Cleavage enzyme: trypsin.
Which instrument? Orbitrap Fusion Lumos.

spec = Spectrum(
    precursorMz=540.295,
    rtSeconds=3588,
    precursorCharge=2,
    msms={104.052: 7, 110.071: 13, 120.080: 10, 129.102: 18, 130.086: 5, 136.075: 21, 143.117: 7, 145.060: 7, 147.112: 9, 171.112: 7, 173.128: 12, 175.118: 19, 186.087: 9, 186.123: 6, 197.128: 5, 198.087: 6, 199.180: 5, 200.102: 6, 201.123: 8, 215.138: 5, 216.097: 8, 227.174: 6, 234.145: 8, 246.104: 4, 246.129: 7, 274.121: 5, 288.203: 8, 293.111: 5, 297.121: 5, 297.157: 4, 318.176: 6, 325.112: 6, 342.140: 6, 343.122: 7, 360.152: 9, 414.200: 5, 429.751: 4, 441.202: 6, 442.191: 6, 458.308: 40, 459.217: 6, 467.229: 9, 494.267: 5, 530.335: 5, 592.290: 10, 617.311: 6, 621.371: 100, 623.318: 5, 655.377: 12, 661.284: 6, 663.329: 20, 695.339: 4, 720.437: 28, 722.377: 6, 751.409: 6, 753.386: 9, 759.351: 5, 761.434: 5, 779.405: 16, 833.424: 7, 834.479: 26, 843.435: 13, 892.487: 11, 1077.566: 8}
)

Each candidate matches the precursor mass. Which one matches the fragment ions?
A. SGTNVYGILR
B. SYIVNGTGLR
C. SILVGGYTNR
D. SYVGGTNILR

The answer is SGTNVYGILR, option A. Tally of matched b and y ions: 10 for A, 2 for B, 2 for C and 2 for D.

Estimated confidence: firm, 99%
Explained peaks:
m/z 621.371: y_5
m/z 458.308: y_4
m/z 720.437: y_6
m/z 834.479: y_7
m/z 136.075: imm. Y
m/z 175.118: y_1
m/z 360.152: b_4
m/z 216.097: int TN
m/z 288.203: y_2
m/z 343.122: b_4-NH3
m/z 145.060: b_2
m/z 171.112: int GI
m/z 143.117: int GI-CO
m/z 227.174: int IL
m/z 441.202: b_5-H2O
m/z 198.087: int TN-H2O
m/z 342.140: b_4-H2O
m/z 442.191: b_5-NH3
m/z 661.284: b_7-H2O
m/z 459.217: b_5
m/z 199.180: int IL-CO
m/z 246.104: b_3